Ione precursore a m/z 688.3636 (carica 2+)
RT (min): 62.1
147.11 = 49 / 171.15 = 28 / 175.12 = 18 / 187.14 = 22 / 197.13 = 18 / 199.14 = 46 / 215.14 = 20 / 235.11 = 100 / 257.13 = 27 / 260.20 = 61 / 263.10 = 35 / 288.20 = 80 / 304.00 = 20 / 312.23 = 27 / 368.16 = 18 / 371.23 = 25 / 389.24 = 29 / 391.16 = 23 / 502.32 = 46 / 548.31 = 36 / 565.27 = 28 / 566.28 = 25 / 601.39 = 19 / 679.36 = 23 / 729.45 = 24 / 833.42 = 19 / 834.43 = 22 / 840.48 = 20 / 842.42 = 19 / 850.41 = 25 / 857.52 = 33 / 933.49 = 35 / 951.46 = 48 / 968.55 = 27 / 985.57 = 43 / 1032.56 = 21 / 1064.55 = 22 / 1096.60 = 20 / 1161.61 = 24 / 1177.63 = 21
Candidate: DFQQQQVLELK
Estimated probability: 0.99
PTMs: none
Formula: C61H98N16O20
Monoisotopic mass: 1374.7143 Da
Error: -1.2 ppm
Matched intensity: 49%
Bond coverage: 8 of 10
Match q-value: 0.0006
Source protein: Nesprin-2 (SYNE2, F1MF78)
Location: 4386-4396
Neutral mass: 1374.713 Da
Residues the ladder does not order: D1-F2
Fragment matches: 235.11 -> a2 | 260.20 -> y2 | 147.11 -> y1 | 502.32 -> y4 | 985.57 -> y8 | 548.31 -> y9-H2O^2 | 263.10 -> b2 | 389.24 -> y3 | 968.55 -> y8-NH3 | 257.13 -> internal QQ | 371.23 -> y3-H2O | 729.45 -> y6 | 679.36 -> p-H2O^2 | 391.16 -> b3 | 1096.60 -> y9-NH3 | 840.48 -> y7-NH3 | 601.39 -> y5

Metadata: The specimen is from Bos taurus. Conditions of this sample: material: testes parenchyma. Proteolysis was carried out with trypsin. Instrument: Q Exactive, HCD.